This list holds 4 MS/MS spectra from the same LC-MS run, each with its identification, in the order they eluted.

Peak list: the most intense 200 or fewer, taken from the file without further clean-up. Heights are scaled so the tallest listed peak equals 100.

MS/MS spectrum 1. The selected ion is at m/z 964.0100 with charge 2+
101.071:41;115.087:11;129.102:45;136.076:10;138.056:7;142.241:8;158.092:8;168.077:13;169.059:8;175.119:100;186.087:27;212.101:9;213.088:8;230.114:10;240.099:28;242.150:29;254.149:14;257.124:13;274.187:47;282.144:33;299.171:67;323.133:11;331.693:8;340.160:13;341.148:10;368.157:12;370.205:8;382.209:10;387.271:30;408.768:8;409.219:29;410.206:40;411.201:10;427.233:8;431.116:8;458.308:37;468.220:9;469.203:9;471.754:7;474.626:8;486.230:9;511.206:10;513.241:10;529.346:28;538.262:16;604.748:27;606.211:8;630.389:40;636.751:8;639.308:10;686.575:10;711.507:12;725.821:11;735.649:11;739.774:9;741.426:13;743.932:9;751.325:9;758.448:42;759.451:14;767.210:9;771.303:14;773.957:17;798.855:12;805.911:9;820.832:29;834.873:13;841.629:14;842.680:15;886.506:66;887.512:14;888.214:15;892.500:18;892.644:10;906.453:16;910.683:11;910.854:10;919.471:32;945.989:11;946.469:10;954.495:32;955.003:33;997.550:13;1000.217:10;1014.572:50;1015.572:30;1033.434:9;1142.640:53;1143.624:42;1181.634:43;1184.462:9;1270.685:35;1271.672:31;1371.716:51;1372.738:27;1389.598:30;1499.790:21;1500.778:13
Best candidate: QGLQQTQQQQQTAALVR isolated at M+1
Confidence in the match: very likely
Peak identities: 101.071 [a1], 158.092 [a2], 168.077 [b2-18], 169.059 [b2-17], 175.119 [y1], 186.087 [b2], 212.101 [internal-QT-18], 230.114 [internal-QT], 242.150 [internal-LQ], 257.124 [internal-QQ], 274.187 [y2], 282.144 [b3-17], 299.171 [b3], 370.205 [internal-LQQ], 387.271 [y3], 409.219 [b4-18], 410.206 [b4-17], 427.233 [b4], 458.308 [y4], 486.230 [internal-QQTQ], 513.241 [internal-QQQQ], 529.346 [y5], 538.262 [b5-17], 630.389 [y6], 639.308 [b6-17], 741.426 [y7-17], 758.448 [y7], 759.451 [y7 M+1], 805.911 [y14-17(2+)], 886.506 [y8], 887.512 [y8 M+1], 954.495 [precursor-18(2+)], 955.003 [precursor-18(2+) M+1], 997.550 [y9-17], 1014.572 [y9], 1015.572 [y9 M+1], 1142.640 [y10], 1270.685 [y11], 1371.716 [y12], 1499.790 [y13]

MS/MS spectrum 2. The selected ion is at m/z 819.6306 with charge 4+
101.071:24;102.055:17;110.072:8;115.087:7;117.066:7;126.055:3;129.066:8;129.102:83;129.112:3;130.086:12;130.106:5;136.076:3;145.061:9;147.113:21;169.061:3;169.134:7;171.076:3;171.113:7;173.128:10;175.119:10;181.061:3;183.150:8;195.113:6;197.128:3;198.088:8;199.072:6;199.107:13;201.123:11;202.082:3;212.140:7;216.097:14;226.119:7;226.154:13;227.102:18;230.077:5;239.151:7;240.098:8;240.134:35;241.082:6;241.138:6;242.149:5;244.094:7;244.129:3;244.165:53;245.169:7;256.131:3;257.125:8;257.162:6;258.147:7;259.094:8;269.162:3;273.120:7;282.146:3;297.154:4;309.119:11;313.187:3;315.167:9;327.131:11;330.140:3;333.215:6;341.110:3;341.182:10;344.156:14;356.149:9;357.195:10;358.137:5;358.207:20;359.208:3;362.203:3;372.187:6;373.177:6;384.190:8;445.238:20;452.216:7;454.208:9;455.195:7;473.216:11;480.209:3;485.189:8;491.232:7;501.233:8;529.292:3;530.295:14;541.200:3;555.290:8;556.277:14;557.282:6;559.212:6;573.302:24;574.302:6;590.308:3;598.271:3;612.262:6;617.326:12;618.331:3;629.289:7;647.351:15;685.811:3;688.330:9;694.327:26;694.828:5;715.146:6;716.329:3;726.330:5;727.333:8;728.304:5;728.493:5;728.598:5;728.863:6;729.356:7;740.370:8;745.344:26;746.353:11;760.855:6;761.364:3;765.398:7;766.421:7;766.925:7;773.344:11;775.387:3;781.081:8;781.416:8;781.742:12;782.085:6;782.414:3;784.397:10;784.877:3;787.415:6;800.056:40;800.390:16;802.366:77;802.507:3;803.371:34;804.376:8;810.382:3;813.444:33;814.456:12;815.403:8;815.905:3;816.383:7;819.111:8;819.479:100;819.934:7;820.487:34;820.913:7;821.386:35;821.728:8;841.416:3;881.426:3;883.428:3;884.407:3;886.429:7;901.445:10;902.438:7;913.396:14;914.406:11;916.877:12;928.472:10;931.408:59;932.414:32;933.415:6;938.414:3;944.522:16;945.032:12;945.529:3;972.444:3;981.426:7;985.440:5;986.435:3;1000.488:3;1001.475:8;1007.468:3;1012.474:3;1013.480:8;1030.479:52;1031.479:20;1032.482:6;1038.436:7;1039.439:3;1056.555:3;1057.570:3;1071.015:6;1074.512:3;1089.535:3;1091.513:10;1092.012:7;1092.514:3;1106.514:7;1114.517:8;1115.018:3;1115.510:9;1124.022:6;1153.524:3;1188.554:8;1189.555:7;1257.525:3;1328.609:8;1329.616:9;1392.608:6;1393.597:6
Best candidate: GSLGSQGAKDEPEEELQKGM(ox)GTVEGGDQSNPK
Confidence in the match: near certain
Precursor error: +1.1 ppm
Protein match: Treacle protein (TCOF1, Q13428)
Peak identities: 101.071 [imm(Q)], 102.055 [imm(E)], 117.066 [a2], 129.102 [y1-18], 130.086 [y1-17], 130.106 [y1-18 M+1], 145.061 [b2], 147.113 [y1], 226.154 [y2-18], 230.077 [internal-GGD], 240.134 [b3-18], 241.138 [b3-18 M+1], 244.094 [internal-EGG], 244.165 [y2], 245.169 [y2 M+1], 257.125 [internal-QGA], 257.162 [internal-GAK], 258.147 [b3], 273.120 [internal-GSQ], 297.154 [b4-18], 315.167 [b4], 330.140 [internal-QSN], 341.182 [y3-17], 344.156 [internal-SQGA], 358.137 [internal-GGDQ], 358.207 [y3], 359.208 [y3 M+1], 372.187 [internal-GAKD], 373.177 [y7(2+)], 384.190 [b5-18], 445.238 [y4], 485.189 [internal-EPEE], 555.290 [y5-18], 556.277 [y5-17], 557.282 [y5-17 M+1], 573.302 [y5], 574.302 [y5 M+1], 598.271 [internal-PEEEL], 688.330 [y6], 726.330 [internal-PEEELQ], 727.333 [y7-18], 745.344 [y7], 746.353 [y7 M+1], 760.855 [y15(2+)], 802.366 [y8], 803.371 [y8 M+1], 804.376 [y8 M+2], 816.383 [y16-17(2+)], 881.426 [y17(2+)], 883.428 [b10-18], 884.407 [b10-17], 901.445 [b10], 913.396 [y9-18], 914.406 [y9-18 M+1], 931.408 [y9], 932.414 [y9 M+1], 933.415 [y9 M+2], 1001.475 [y19-18(2+)], 1012.474 [b11-18], 1030.479 [b11], 1031.479 [b11 M+1], 1032.482 [b11 M+2], 1114.517 [y11-17], 1115.510 [y11-17 M+1], 1188.554 [y12], 1189.555 [y12 M+1], 1328.609 [y14-64], 1329.616 [y14-64 M+1], 1392.608 [y14]

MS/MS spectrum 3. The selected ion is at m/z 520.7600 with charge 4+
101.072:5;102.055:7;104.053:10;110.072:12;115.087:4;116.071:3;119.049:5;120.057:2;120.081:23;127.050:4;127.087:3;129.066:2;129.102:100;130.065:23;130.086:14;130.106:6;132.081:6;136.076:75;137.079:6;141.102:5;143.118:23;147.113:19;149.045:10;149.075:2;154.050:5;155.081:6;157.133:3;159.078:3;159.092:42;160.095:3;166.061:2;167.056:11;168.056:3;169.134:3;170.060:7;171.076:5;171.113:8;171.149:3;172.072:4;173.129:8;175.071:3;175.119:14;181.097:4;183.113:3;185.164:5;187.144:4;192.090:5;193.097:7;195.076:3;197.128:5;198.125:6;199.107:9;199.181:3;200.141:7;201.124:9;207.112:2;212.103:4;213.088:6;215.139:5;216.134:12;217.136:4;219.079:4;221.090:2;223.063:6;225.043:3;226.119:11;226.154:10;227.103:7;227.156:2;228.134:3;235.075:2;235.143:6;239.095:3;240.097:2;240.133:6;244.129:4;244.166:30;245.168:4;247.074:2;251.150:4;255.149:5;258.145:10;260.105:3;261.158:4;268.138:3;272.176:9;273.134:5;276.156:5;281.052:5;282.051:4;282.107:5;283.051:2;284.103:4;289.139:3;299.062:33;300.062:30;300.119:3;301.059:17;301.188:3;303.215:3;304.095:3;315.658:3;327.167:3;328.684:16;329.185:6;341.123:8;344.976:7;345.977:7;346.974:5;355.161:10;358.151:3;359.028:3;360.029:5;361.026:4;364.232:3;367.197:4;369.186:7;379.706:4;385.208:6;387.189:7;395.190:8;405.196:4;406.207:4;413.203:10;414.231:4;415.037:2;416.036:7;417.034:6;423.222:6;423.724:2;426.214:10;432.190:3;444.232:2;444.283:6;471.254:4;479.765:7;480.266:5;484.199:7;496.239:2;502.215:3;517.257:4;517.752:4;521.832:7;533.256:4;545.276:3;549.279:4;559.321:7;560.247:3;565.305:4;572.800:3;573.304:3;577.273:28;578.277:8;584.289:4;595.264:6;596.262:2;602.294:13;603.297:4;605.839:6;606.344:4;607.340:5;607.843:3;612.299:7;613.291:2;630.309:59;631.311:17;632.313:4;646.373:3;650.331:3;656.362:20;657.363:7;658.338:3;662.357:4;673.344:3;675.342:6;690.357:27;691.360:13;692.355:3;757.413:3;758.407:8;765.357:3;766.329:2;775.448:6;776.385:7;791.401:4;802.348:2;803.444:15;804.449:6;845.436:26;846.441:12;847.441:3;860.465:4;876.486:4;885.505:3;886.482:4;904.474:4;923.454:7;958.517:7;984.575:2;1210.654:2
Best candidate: GLKDMGYGNWISKPQEEK
Confidence in the match: near certain
Precursor error: +0.7 ppm
Protein match: Double-stranded RNA-specific adenosine deaminase (ADAR, P55265)
Peak identities: 101.072 [imm(Q)], 102.055 [imm(E)], 104.053 [imm(M)], 129.102 [y1-18], 130.086 [y1-17], 130.106 [y1-18 M+1], 136.076 [imm(Y)], 137.079 [imm(Y) M+1], 141.102 [b3-18(2+)], 143.118 [a2], 147.113 [y1], 159.092 [imm(W)], 160.095 [imm(W) M+1], 171.113 [b2], 199.107 [b4-17(2+)], 258.145 [y2-18], 276.156 [y2], 304.095 [internal-DMG], 315.658 [y5(2+)], 355.161 [internal-PQE], 358.151 [internal-GNW], 379.706 [y6(2+)], 387.189 [y3-18], 405.196 [y3], 414.231 [b4], 423.222 [y7(2+)], 423.724 [y7(2+) M+1], 432.190 [internal-KDMG], 471.254 [y8-17(2+)], 479.765 [y8(2+)], 480.266 [y8(2+) M+1], 533.256 [y4], 545.276 [b5], 572.800 [y9(2+)], 573.304 [y9(2+) M+1], 584.289 [b6-18], 602.294 [b6], 603.297 [b6 M+1], 612.299 [y5-18], 613.291 [y5-17], 630.309 [y5], 631.311 [y5 M+1], 632.313 [y5 M+2], 658.338 [y11(2+)], 758.407 [y6], 765.357 [b7], 845.436 [y7], 846.441 [y7 M+1], 847.441 [y7 M+2], 958.517 [y8]

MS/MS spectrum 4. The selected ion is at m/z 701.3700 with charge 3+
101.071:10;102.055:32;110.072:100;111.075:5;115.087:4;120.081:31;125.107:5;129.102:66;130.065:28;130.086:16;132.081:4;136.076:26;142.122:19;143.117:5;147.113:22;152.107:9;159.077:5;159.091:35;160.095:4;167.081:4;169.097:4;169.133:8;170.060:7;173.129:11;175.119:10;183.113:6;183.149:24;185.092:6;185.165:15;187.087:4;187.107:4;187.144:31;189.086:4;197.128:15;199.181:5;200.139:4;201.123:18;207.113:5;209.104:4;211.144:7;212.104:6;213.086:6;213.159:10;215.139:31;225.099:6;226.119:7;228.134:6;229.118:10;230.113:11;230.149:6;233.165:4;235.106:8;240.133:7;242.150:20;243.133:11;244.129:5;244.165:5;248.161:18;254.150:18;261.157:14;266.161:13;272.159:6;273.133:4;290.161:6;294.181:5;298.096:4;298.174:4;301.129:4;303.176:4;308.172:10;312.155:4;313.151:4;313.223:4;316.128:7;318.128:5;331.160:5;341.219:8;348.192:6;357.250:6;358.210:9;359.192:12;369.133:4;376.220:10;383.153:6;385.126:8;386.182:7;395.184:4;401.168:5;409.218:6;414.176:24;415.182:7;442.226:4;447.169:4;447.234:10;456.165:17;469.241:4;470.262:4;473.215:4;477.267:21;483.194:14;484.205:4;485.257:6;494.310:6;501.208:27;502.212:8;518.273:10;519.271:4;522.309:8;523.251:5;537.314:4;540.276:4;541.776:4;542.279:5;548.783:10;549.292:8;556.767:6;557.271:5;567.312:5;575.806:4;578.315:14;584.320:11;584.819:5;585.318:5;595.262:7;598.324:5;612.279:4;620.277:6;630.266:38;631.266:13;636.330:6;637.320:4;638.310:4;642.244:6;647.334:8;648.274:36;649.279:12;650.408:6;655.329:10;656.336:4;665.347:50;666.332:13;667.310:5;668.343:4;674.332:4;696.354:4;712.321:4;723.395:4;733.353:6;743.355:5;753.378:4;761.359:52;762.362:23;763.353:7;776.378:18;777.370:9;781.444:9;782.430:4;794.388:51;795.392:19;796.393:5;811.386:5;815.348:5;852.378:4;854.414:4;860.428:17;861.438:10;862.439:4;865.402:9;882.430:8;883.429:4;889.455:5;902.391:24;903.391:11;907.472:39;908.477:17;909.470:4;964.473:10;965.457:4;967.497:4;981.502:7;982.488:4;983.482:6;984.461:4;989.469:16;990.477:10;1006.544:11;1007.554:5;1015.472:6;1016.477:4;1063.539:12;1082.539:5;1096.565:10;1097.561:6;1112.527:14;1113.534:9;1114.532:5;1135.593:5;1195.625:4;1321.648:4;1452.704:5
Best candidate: LTGLHKMWEVLESTTQTK
Confidence in the match: near certain
Precursor error: +0.2 ppm
Protein match: Spectrin beta chain, non-erythrocytic 1 (SPTBN1, Q01082)
Peak identities: 101.071 [imm(Q)], 102.055 [imm(E)], 110.072 [imm(H)], 111.075 [imm(H) M+1], 129.102 [y1-18], 130.086 [y1-17], 147.113 [y1], 159.091 [imm(W)], 160.095 [imm(W) M+1], 187.144 [a2], 197.128 [b2-18], 215.139 [b2], 230.149 [y2-18], 244.165 [a3], 248.161 [y2], 254.150 [b3-18], 272.159 [b3], 308.172 [internal-GLH], 313.151 [internal-TTQ-18], 318.128 [internal-EST], 331.160 [internal-TTQ], 358.210 [y3-18], 359.192 [y3-17], 376.220 [y3], 409.218 [internal-TGLH], 447.169 [internal-MWE], 477.267 [y4], 494.310 [a5], 522.309 [b5], 540.276 [b9-17(2+)], 548.783 [b9(2+)], 578.315 [y5], 598.324 [b10(2+)], 647.334 [y6-18], 665.347 [y6], 776.378 [y7-18], 777.370 [y7-17], 781.444 [b7], 794.388 [y7], 795.392 [y7 M+1], 796.393 [y7 M+2], 889.455 [y8-18], 907.472 [y8], 908.477 [y8 M+1], 1006.544 [y9], 1007.554 [y9 M+1], 1096.565 [b9], 1097.561 [b9 M+1], 1135.593 [y10], 1195.625 [b10], 1321.648 [y11], 1452.704 [y12]

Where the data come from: Taxonomy: Homo sapiens. Experimental condition: material: peripheral blood mononuclear cells; treatment: untreated control; extract: nuclear proteins; method: Q Exactive LC-MS/MS. Protease: trypsin. Fragmentation method: HCD.